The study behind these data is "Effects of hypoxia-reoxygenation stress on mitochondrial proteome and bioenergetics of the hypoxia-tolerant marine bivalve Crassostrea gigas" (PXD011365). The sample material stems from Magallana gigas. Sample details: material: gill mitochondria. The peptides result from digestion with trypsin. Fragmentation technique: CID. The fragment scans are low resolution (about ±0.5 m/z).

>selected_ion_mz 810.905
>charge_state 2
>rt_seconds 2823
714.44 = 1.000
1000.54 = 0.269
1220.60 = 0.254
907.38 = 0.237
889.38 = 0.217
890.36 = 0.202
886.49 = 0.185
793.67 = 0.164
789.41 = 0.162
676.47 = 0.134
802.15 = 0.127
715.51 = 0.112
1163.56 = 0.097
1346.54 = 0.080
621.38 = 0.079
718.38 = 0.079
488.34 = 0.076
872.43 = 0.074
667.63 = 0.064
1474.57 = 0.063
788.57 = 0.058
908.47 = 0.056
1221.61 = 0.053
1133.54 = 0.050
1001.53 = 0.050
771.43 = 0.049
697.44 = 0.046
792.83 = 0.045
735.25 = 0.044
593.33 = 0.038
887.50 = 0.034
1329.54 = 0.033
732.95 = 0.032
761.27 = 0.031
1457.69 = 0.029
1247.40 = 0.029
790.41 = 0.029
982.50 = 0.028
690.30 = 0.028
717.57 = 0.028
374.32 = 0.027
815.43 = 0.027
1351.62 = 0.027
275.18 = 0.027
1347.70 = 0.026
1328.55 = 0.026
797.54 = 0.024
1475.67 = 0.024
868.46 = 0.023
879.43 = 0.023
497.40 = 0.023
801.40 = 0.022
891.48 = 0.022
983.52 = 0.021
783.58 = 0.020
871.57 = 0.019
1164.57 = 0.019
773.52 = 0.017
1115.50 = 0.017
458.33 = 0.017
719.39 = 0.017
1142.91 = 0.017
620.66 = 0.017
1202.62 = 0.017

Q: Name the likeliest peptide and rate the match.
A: VGIMGYNATPENVQK
Posterior probability: 99%

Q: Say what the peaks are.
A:
714.44 → y6
1000.54 → y9
1220.60 → y11
907.38 → b9
889.38 → b9-H2O
886.49 → y8
789.41 → b8-NH3
676.47 → y12 2+
802.15 → prec-H2O 2+
715.51 → y6 isotope
1163.56 → y10
1346.54 → b13
621.38 → b6
718.38 → b7-NH3
488.34 → y4
1474.57 → b14
908.47 → b9 isotope
1221.61 → y11 isotope
1133.54 → b11
1001.53 → y9 isotope
697.44 → y6-NH3
735.25 → b7
593.33 → a6
887.50 → y8 isotope
1329.54 → b13-NH3
732.95 → y13 2+
1457.69 → b14-NH3
790.41 → b8-NH3 isotope
982.50 → y9-H2O
374.32 → y3
815.43 → y7
1351.62 → y12
275.18 → y2
1347.70 → b13 isotope
1328.55 → b13-H2O
797.54 → y7-H2O
1475.67 → b14 isotope
868.46 → y8-H2O
879.43 → a9
1164.57 → y10 isotope
1115.50 → b11-H2O
458.33 → b5
719.39 → b7-NH3 isotope
1202.62 → y11-H2O

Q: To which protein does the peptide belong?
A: alanine--glyoxylate transaminase (A0A8W8JVV6), residues 397 to 411; the same sequence is also encoded elsewhere (other genes: 5).

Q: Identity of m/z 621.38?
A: That peak, m/z 621.38, is b6: the first 6 residues (VGIMGY), charge 1+.

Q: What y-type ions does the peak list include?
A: y2, y3, y4, y6, y7, y8, y9, y10, y11, y12 and y13.

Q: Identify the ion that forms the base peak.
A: It is y6 at m/z 714.44: the last 6 residues (PENVQK), charge 1+.